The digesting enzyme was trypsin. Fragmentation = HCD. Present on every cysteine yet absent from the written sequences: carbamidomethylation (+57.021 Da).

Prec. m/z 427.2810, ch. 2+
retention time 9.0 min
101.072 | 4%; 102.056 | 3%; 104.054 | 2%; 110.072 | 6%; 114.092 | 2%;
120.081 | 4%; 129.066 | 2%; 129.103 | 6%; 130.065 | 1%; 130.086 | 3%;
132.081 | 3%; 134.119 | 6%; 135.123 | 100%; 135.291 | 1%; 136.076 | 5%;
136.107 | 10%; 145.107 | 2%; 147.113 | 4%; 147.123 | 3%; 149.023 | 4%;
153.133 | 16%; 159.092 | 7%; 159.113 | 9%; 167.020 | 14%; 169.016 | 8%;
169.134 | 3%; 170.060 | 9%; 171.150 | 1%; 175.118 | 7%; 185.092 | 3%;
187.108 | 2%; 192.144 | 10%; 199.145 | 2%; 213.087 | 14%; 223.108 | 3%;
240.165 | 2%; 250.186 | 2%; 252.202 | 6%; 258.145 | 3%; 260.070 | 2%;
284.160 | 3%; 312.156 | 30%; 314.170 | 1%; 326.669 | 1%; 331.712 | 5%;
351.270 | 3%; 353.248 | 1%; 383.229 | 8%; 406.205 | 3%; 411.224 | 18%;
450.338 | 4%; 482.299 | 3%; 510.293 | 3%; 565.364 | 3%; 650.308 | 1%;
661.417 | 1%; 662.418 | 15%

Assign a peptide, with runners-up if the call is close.
GK[Label:13C(6)]PDVVVK[Label:13C(6)]
Reliability: 99%

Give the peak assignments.
153.13 (y1) | 252.20 (y2) | 351.27 (y3) | 450.34 (y4) | 565.36 (y5) | 662.42 (y6) | 331.71 (y6++) | 192.14 (b2) | 135.12 (y1-H2O) | 136.11 (y1-NH3) | 175.12 (b2-NH3)

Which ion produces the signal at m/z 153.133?
m/z 153.133, ion y1, the last residue (K), charge 1+.

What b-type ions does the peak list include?
b2.

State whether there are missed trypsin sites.
Zero.

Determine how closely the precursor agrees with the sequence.
The theoretical value, m/z 427.2809, yields a relative error of +0.3 ppm.